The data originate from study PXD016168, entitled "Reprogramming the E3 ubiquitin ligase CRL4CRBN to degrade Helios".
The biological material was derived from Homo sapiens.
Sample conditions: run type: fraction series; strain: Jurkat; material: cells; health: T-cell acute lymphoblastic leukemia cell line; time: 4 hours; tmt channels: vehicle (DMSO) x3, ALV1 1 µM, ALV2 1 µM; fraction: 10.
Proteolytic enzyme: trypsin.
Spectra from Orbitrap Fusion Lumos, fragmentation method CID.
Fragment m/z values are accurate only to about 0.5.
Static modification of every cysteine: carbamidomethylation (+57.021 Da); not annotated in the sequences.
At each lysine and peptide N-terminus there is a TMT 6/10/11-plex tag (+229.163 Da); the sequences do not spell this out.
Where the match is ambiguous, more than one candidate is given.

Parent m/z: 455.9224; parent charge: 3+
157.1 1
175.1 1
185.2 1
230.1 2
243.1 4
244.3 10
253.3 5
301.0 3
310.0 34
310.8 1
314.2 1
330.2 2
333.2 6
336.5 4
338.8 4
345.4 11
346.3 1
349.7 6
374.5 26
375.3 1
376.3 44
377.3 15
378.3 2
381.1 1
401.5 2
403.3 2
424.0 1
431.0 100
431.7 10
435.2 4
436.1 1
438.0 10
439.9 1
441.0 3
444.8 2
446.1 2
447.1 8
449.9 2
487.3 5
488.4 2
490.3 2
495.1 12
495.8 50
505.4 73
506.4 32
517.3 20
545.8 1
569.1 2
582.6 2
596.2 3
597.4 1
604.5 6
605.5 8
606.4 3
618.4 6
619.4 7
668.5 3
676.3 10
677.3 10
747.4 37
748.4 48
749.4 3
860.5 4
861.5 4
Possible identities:
  FEIEIEPIF | 0.45
  FEIEIEPLF | 0.45
Mass alone cannot separate the I and L versions.
Peak annotations (best match):
157.1 1 n/a
175.1 1 n/a
185.2 1 n/a
230.1 2 n/a
243.1 4 n/a
244.3 10 n/a
253.3 5 n/a
301.0 3 n/a
310.0 34 n/a
310.8 1 n/a
314.2 1 n/a
330.2 2 n/a
333.2 6 n/a
336.5 4 n/a
338.8 4 n/a
345.4 11 n/a
346.3 1 n/a
349.7 6 n/a
374.5 26 b4++ or y6++
375.3 1 n/a
376.3 44 y3+
377.3 15 n/a
378.3 2 n/a
381.1 1 n/a
401.5 2 n/a
403.3 2 n/a
424.0 1 n/a
431.0 100 n/a
431.7 10 b5++
435.2 4 n/a
436.1 1 n/a
438.0 10 n/a
439.9 1 n/a
441.0 3 n/a
444.8 2 n/a
446.1 2 n/a
447.1 8 n/a
449.9 2 n/a
487.3 5 n/a
488.4 2 n/a
490.3 2 n/a
495.1 12 n/a
495.8 50 b6++
505.4 73 y4+
506.4 32 n/a
517.3 20 n/a
545.8 1 n/a
569.1 2 n/a
582.6 2 n/a
596.2 3 n/a
597.4 1 n/a
604.5 6 n/a
605.5 8 n/a
606.4 3 n/a
618.4 6 y5+
619.4 7 b3+
668.5 3 n/a
676.3 10 n/a
677.3 10 n/a
747.4 37 y6+
748.4 48 b4+
749.4 3 b4+ 13C
860.5 4 y7+
861.5 4 b5+